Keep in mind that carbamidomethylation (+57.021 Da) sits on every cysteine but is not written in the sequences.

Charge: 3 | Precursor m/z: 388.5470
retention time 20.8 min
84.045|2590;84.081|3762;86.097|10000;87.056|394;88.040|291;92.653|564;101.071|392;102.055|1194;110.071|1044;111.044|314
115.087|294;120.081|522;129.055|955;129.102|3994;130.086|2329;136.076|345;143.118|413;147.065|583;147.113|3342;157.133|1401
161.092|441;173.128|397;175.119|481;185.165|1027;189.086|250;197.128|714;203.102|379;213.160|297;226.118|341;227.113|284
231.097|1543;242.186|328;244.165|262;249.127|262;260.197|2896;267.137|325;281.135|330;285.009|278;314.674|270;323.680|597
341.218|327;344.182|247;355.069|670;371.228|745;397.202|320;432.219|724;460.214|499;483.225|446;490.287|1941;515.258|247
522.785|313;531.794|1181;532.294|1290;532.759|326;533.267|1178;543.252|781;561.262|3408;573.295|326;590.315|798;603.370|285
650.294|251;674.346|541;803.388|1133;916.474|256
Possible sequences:
* TSRSEITEIK, 99%
Modifications: none
Calculated mass: 1162.6194 Da
Share of listed intensity explained: 72%
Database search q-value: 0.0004
Protein match: Keratin, type I cytoskeletal 13-like (LOC115575999, A0A671WEC4)
Location: 310-319
Observed mass: 1162.619 Da
Termini: one end was not made by the enzyme
Order taken from the database: R3-S4, T7-E8
Assigned peaks:
84.045|2590 = immonium E-H2O;84.081|3762 = immonium K-NH3;86.097|10000 = immonium L/I;87.056|394 = unknown;88.040|291 = unknown;92.653|564 = unknown;101.071|392 = unknown;102.055|1194 = immonium E;110.071|1044 = unknown;111.044|314 = unknown
115.087|294 = unknown;120.081|522 = unknown;129.055|955 = unknown;129.102|3994 = y1-H2O;130.086|2329 = y1-NH3;136.076|345 = unknown;143.118|413 = unknown;147.065|583 = unknown;147.113|3342 = y1;157.133|1401 = unknown
161.092|441 = a2;173.128|397 = unknown;175.119|481 = unknown;185.165|1027 = unknown;189.086|250 = b2;197.128|714 = unknown;203.102|379 = int TE-CO;213.160|297 = unknown;226.118|341 = unknown;227.113|284 = unknown
231.097|1543 = int TE;242.186|328 = y2-H2O;244.165|262 = unknown;249.127|262 = unknown;260.197|2896 = y2;267.137|325 = unknown;281.135|330 = b5 2+;285.009|278 = unknown;314.674|270 = unknown;323.680|597 = unknown
341.218|327 = unknown;344.182|247 = int EIT;355.069|670 = unknown;371.228|745 = y3-H2O;397.202|320 = unknown;432.219|724 = b4;460.214|499 = int SRSE;483.225|446 = unknown;490.287|1941 = y4;515.258|247 = unknown
522.785|313 = y9-H2O 2+;531.794|1181 = y9 2+;532.294|1290 = y9 2+ 13C;532.759|326 = unknown;533.267|1178 = a5;543.252|781 = b5-H2O;561.262|3408 = b5;573.295|326 = unknown;590.315|798 = unknown;603.370|285 = y5
650.294|251 = unknown;674.346|541 = b6;803.388|1133 = unknown;916.474|256 = unknown

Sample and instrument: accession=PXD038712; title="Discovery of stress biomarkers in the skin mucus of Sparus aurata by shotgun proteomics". The sample material stems from Sparus aurata. Experimental condition: material: skin mucus; treatment: hypoxia. The protein sample was treated with trypsin for digestion. Data acquired on Q Exactive.